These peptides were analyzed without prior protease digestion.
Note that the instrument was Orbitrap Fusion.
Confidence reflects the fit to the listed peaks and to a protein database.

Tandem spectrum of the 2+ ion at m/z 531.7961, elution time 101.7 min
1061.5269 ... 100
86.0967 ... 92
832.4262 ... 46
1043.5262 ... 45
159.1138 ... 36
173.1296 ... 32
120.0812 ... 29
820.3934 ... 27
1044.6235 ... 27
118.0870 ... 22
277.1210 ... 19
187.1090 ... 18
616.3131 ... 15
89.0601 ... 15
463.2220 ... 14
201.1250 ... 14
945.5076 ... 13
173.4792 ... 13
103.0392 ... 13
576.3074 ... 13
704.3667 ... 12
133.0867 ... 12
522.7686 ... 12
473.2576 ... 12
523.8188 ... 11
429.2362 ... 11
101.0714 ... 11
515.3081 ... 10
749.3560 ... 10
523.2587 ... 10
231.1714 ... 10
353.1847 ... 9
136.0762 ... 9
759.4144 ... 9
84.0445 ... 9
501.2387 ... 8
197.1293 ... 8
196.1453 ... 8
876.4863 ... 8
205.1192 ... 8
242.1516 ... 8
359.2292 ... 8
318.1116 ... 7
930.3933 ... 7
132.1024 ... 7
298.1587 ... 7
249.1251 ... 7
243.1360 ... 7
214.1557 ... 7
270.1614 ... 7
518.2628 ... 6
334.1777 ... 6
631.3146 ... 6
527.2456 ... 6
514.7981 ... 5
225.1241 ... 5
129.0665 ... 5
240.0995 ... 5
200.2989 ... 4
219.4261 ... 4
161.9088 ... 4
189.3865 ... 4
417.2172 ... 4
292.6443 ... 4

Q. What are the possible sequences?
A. SVFELQQLV
Probability: 99%

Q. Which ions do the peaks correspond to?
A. 84.0445 (Imm-E-H2O), 86.0967 (Imm-L/I), 101.0714 (Imm-Q), 118.0870 (y1), 120.0812 (Imm-F), 159.1138 (a2), 187.1090 (b2), 231.1714 (y2), 334.1777 (b3), 359.2292 (y3), 463.2220 (b4), 518.2628 (FELQ internal), 576.3074 (b5), 704.3667 (b6), 832.4262 (b7), 876.4863 (y7), 945.5076 (b8)

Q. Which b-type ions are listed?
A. b2, b3, b4, b5, b6, b7 and b8.

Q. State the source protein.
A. RUS family member 1 (RUSF1, Q96GQ5), residues 339 to 347.